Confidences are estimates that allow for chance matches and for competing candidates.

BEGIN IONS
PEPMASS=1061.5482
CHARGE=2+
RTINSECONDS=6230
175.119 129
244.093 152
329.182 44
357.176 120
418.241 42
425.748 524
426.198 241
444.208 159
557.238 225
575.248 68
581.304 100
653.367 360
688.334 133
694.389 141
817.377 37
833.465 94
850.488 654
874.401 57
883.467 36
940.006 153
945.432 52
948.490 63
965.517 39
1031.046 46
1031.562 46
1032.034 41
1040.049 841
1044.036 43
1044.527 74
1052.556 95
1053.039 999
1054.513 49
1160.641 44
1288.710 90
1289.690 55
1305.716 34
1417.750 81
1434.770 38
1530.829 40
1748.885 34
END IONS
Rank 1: (carb)-AEISMLEGAVLDIRYGVSR
Estimated probability: 0.90
Could also be: none
PTMs: carbamylation on the N-terminus
Elemental formula: C91H152N26O30S
Calculated mass: 2121.0888 Da
Mass error: -3.3 ppm
Share of listed intensity explained: 69%
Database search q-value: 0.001
From protein: Glutathione S-transferase class-mu 26 kDa isozyme (P08515)
Location: 90-108
Protein's organism: Schistosoma japonicum
Precursor neutral mass: 2121.082 Da
Peak assignments: y1 = 175.119; y4 = 418.241; y5 = 581.304; y7 = 850.488; y8 = 965.517; y12 = 1305.716; y12(2+) = 653.367; y13 = 1434.770; y16(2+) = 883.467; y17(2+) = 940.006; b2 = 244.093; b3 = 357.176; b4 = 444.208; b5 = 575.248; b6 = 688.334; b7 = 817.377; b8 = 874.401; b9 = 945.432; y7-17 = 833.465; y8-17 = 948.490; y10-17 = 1160.641; y12-17 = 1288.710; y13-17 = 1417.750; y14-17 = 1530.829; y16-17 = 1748.885; b4-18 = 426.198; b5-18 = 557.238; a3 = 329.182; p-17(2+) = 1053.039

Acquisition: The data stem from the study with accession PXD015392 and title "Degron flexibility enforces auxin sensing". Organism of origin: Arabidopsis thaliana. In vitro reconstitution of auxin-triggered, SCF-TIR1-dependent ubiquitylation of the Arabidopsis AUX/IAA proteins IAA7 and IAA12, analysed by LC-MS to map ubiquitylated lysines. Related experiments use DSBU crosslinking mass spectrometry of TIR1-AUX/IAA complexes with and without auxin. Enzymatic digestion was performed using trypsin. Acquisition instrument: Q Exactive Plus.